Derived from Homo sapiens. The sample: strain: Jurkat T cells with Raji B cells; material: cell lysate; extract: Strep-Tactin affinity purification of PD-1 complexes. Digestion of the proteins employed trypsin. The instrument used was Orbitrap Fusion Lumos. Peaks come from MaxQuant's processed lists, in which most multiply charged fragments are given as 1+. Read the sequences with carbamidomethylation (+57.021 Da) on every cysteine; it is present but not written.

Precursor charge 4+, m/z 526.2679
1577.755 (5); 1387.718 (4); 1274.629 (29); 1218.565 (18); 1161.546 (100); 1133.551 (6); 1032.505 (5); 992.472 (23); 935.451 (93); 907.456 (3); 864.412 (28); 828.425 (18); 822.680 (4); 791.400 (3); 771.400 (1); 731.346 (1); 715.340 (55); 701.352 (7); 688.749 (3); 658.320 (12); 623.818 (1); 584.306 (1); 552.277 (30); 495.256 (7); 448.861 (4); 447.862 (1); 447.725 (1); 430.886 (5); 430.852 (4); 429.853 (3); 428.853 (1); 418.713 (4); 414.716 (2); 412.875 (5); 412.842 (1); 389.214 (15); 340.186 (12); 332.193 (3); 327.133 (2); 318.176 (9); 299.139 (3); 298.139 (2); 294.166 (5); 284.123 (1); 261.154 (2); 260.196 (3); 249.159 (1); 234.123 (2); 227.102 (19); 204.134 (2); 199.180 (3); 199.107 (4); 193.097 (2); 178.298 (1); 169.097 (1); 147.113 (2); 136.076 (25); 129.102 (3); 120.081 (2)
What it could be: unidentified
Observed mass: 2101.042 Da